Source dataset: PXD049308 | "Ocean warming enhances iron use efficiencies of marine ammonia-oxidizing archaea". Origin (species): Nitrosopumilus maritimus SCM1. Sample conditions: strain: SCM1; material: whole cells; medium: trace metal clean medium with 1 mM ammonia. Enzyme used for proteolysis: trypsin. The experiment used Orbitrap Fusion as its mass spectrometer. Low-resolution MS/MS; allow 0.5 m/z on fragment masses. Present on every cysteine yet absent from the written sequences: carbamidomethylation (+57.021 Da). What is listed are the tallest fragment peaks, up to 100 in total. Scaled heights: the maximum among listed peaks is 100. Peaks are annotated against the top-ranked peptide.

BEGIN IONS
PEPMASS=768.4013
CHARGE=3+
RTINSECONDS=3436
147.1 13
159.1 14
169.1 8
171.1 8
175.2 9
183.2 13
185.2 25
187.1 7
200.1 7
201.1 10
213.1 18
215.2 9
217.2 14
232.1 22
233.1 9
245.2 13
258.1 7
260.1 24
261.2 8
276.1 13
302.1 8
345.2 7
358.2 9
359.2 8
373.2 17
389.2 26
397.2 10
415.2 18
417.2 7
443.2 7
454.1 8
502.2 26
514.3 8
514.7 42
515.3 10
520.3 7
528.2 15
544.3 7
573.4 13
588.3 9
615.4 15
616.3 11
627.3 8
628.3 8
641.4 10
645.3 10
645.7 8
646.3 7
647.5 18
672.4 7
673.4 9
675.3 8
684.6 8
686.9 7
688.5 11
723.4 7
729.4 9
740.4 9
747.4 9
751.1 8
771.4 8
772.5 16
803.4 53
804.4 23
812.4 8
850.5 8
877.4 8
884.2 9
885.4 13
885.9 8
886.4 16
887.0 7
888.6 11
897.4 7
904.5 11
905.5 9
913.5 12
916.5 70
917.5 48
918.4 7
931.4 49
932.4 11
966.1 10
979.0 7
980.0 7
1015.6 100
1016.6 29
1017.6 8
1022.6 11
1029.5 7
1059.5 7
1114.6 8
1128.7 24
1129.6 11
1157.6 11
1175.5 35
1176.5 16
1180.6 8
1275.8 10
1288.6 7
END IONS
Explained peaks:
mz,ion
147.1,y1 +K
276.1,y2 +E
389.2,y3 +I
573.4,y5 +AI
688.5,y6 +D
803.4,y7 +D
916.5,y8 +L
1015.6,y9 +V
1128.7,y10 +I
1275.8,y11 +F
686.9,y12^2+ +P
966.1,y18^2+
1022.6,y19^2+ +L
260.1,b2 +CV
373.2,b3 +L
615.4,b5 +EL
672.4,b6 +G
729.4,b7 +G
931.4,b9 +SD
514.7,b10^2+ +P
1175.5,b11 +F
588.3,b11^2+
1288.6,b12 +I
645.3,b12^2+
751.1,b14^2+ +VL
258.1,y2-18
913.5,b9-18
1157.6,b11-18
232.1,a2
345.2,a3
502.2,b4 or y4
804.4,y7 iso1
917.5,y8 iso1
932.4,b9 iso1
1016.6,y9 iso1
1129.6,y10 iso1
1176.5,b11 iso1
Top candidate: CVLELGGSDPFIVLDDAIIEK
Estimated probability: 99%
Elemental formula: C103H167N23O34S
Error: +2.4 ppm
Source protein: Aldehyde dehydrogenase (Nmar_1608, A9A626)
Residues: 204-224
Taxon: Nitrosopumilus maritimus
Residues the ladder does not order: C1-V2, E4-L5, S8-D9, A17-I18